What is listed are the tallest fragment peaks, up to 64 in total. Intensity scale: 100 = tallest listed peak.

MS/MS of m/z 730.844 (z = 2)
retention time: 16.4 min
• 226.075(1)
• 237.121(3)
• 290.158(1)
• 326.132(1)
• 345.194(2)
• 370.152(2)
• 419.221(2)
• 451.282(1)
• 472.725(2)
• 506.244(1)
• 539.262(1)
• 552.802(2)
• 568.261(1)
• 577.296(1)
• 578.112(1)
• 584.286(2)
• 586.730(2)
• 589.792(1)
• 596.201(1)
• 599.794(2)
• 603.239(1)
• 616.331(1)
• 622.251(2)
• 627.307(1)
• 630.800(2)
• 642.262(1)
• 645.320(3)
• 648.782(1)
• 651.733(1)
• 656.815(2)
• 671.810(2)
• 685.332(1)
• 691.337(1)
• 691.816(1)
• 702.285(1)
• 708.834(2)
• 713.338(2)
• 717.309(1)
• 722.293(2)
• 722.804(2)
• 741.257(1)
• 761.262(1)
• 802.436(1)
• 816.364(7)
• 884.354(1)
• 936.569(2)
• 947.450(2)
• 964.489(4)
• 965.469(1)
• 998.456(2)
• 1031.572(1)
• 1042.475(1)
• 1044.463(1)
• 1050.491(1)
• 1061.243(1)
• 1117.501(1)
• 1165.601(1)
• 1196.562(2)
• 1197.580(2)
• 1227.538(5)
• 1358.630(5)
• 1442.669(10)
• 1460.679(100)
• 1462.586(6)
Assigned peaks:
419.221,y4
645.320,y6 +PE
964.489,y8 +YR
1196.562,y10 +TM
816.364,b6
1042.475,b8 +PE
1227.538,b10 +GQ
627.307,y6-H2O
947.450,y8-NH3
539.262,y9-H2O++
671.810,y11-NH3++
642.262,b5-H2O
648.782,b11-H2O++
237.121,a2
1460.679,precursor
Assignment: TYTMYRPEGQSK
Chance of being right: 0.90
PTMs: none | Formula: C63H97N17O21S | Theoretical neutral mass: 1459.6766 Da | Backbone bonds with an ion: 5 of 11 | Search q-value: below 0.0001 | Precursor neutral mass: 1459.673 Da | Order not shown by the fragments: T1-Y2, T3-M4, Y5-R6, P7-E8, G9-Q10, S11-K12

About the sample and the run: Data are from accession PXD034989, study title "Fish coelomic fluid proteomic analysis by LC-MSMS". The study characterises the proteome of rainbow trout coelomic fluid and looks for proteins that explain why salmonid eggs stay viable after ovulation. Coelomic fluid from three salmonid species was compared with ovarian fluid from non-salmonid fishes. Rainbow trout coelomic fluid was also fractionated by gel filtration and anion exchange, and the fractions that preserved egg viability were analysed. Proteolytic enzyme: trypsin. MS/MS acquired on timsTOF Pro.